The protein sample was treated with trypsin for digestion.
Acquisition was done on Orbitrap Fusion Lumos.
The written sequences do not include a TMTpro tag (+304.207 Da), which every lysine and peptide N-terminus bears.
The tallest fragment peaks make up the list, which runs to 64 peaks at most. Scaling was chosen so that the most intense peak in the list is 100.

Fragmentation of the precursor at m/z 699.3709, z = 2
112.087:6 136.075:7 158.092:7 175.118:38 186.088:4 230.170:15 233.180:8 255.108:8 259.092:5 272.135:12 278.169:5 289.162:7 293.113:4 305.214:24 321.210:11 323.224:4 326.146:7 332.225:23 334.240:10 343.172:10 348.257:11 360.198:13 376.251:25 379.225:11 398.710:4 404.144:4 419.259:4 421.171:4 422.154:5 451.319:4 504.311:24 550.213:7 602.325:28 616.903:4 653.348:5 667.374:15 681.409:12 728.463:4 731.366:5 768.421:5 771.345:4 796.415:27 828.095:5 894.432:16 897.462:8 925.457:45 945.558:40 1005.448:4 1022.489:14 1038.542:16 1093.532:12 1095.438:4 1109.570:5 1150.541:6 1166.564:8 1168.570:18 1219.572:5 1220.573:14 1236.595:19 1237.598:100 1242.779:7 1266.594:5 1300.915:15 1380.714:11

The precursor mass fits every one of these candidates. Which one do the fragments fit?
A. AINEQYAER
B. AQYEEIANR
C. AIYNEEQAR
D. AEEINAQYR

B fits best. b and y ion matches: 3 for A, 14 for B, 3 for C and 3 for D.

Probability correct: 0.99
Explained peaks: imm. R-NH3 (112.087); imm. Y (136.075); y1-NH3 (158.092); y1 (175.118); AN internal (186.088); EE internal (259.092); y2-NH3 (272.135); y2 (289.162); YE internal (293.113); intact tag (305.214); y3-NH3 (343.172); a1 (348.257); y3 (360.198); b1 (376.251); YEE-H2O internal (404.144); QYE internal (421.171); YEE internal (422.154); b2 (504.311); QYEE internal (550.213); y5 (602.325); b3 (667.374); y6 (731.366); a4 (768.421); b4 (796.415); y7 (894.432); a5 (897.462); b5 (925.457); y8 (1022.489); b6 (1038.542); b7 (1109.570)